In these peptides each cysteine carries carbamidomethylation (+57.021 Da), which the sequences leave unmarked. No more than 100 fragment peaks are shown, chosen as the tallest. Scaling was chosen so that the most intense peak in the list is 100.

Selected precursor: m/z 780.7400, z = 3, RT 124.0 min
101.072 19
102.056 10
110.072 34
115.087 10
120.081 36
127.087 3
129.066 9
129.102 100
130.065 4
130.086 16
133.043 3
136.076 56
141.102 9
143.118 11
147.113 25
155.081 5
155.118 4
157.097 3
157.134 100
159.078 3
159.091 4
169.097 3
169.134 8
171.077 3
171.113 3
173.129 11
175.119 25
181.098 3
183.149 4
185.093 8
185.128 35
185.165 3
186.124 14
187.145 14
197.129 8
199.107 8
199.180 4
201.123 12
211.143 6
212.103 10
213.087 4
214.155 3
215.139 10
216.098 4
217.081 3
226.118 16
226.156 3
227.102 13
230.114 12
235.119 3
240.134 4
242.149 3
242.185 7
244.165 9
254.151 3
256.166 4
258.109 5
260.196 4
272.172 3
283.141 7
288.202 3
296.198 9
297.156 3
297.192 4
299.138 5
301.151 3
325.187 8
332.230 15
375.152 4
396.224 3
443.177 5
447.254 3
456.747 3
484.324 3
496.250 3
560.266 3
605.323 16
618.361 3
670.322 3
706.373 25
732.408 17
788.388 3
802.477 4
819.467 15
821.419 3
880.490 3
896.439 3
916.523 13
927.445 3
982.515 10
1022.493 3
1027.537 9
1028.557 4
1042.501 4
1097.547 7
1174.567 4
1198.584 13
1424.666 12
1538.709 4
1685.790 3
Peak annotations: internal-AG-CO 101.072 | immonium E 102.056 | immonium F 120.081 | internal-AG 129.066 | y1-H2O 129.102 | y1-NH3 130.086 | immonium Y 136.076 | y1 147.113 | a2 157.134 | internal-GT 159.078 | b2 185.128 | internal-GK 186.124 | internal-TL-CO 187.145 | internal-TL-H2O 197.129 | internal-PE-CO 199.107 | internal-NP 212.103 | internal-TL 215.139 | internal-TD 217.081 | internal-PE 227.102 | internal-AGT 230.114 | internal-IAG 242.149 | internal-LK 242.185 | b3 256.166 | internal-DGK 301.151 | y3 332.230 | internal-TGTD 375.152 | b5-H2O 396.224 | internal-PETD 443.177 | y4 447.254 | y6 605.323 | y7 706.373 | b8 802.477 | y8 819.467 | b9 916.523 | y9 982.515 | y10 1097.547 | y11 1198.584 | y13 1424.666 | y14 1538.709 | y15 1685.790
Possible peptides:
1. AIAGTLKFNPETDYLTGTDGKK	very high
Precursor error: -1.2 ppm | Explained intensity: 65% | Source protein: Aconitate hydratase, mitochondrial (ACO2, Q99798) | Organism: Homo sapiens | Neutral mass: 2339.198 Da

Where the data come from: Sample: Homo sapiens. Sample details: material: peripheral blood mononuclear cells; treatment: untreated control; extract: cytoplasmic proteins; method: LC-MS/MS, Q Exactive. MS2 fragmentation method: HCD.